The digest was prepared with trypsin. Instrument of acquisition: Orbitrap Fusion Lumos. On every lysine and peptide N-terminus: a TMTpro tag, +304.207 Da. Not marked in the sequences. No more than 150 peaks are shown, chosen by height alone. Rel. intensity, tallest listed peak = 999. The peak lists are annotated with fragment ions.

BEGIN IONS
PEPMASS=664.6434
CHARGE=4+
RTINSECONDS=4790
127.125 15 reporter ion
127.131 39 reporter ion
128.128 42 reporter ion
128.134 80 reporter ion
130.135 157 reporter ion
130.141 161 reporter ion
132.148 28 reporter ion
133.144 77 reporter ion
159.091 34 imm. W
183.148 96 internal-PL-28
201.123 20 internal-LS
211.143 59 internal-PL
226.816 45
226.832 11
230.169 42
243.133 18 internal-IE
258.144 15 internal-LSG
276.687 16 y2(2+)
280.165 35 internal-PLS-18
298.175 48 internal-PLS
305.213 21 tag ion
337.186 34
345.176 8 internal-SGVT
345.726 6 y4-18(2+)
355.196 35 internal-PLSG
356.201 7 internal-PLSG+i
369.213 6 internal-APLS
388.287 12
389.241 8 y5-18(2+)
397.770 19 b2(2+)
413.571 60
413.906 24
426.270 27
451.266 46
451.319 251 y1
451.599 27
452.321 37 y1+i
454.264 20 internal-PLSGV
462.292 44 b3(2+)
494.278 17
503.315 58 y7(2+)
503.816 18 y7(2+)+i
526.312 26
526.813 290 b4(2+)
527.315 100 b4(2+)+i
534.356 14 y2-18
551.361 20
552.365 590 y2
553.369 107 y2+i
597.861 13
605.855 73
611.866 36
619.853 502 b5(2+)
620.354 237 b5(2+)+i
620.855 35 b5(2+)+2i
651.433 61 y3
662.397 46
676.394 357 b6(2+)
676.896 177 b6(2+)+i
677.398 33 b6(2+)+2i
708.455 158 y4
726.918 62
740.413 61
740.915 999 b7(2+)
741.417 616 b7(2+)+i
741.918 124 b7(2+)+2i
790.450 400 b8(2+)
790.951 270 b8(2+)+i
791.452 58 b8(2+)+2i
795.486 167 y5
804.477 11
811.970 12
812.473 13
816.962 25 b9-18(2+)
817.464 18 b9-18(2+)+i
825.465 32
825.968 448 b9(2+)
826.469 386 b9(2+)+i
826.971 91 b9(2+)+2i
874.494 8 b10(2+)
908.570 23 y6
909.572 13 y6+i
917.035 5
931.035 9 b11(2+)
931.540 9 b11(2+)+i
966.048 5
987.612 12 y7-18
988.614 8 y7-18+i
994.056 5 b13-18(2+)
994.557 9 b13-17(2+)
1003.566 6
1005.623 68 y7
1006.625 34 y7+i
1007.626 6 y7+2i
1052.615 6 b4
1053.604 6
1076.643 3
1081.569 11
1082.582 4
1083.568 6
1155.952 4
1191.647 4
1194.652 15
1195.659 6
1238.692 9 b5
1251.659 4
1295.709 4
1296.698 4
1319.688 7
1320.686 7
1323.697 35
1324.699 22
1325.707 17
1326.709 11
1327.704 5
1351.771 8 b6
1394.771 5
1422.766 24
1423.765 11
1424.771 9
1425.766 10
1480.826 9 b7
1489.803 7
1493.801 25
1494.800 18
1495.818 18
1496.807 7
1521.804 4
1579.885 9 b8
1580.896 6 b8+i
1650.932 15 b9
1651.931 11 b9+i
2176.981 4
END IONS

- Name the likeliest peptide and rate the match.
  {"GKEEWIEVAPLSGVTK": "confident, 99%"}